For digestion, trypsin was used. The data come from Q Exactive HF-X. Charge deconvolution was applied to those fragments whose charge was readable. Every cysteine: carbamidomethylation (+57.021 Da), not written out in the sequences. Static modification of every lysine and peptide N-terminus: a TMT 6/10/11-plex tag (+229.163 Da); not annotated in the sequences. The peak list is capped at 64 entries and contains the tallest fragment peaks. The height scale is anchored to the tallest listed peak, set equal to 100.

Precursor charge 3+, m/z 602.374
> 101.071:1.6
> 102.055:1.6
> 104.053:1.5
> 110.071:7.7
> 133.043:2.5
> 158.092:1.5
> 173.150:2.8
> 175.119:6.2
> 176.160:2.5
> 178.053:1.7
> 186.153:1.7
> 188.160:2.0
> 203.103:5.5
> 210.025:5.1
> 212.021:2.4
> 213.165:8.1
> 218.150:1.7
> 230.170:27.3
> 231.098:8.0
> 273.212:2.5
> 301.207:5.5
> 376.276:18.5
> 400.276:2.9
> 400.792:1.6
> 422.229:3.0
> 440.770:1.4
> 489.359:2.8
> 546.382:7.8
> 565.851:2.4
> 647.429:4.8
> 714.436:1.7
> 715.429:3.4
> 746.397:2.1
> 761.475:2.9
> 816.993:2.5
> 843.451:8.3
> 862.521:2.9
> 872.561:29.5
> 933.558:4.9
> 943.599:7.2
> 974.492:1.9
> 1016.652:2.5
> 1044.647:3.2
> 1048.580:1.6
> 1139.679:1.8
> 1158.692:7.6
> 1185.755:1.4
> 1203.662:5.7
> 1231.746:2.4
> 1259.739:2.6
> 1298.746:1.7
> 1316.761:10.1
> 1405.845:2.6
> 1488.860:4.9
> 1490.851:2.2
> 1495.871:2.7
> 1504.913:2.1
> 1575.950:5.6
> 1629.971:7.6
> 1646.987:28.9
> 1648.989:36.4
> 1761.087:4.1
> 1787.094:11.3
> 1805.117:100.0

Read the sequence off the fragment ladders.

From precursor m/z 602.374 and charge 3+, the neutral mass comes to 1804.100 Da.

y ladder (C-terminus first), start = water + proton (19.018):
y1 376.276: +357.258 = K(+229.16)
y2 489.359: +113.083 = L/I
y3 546.382: +57.023 = G
y4 647.429: +101.047 = T
y5 761.475: +114.046 = N
y6 862.521: +101.046 = T
y7 933.558: +71.037 = A
y8 1048.580: +115.022 = D
y9 1405.845: +357.265 = K(+229.16)
y10 1504.913: +99.068 = V
Delta mass, final y ion to intact peptide (MH+): 300.19 = A with the terminal +229.16

b series (read from the N-terminus; start 1.007, a proton):
b1 301.207: +300.200 = A with the terminal +229.16
b2 400.276: +99.069 = V
b4 872.561: +472.285 = possibly D + K(+229.16) (order not shown)
b5 943.599: +71.038 = A
b6 1044.647: +101.048 = T
b7 1158.692: +114.045 = N
b8 1259.739: +101.047 = T
b9 1316.761: +57.022 = G
Last b ion to MH+ minus water: 470.34 = possibly K(+229.16) + L/I (order not shown)

AVKDATNTGIK is the matched peptide, and its calculated mass is 1804.103 Da. Caveat: nothing in these steps tells L from I.

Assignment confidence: 0.99
Annotated peaks: tag ion (230.17); a(1) (273.21); b(1) (301.21); y(1) (376.28); b(2) (400.28); y(2) (489.36); y(3) (546.38); y(4) (647.43); b(10)(2+) (715.43); y(5) (761.48); y(6) (862.52); b(4) (872.56); y(7) (933.56); b(5) (943.60); a(6) (1016.65); b(6) (1044.65); y(8) (1048.58); b(7) (1158.69); a(8) (1231.75); b(8) (1259.74); b(9)-18 (1298.75); b(9) (1316.76); y(9) (1405.85); y(10) (1504.91); prec (1805.12)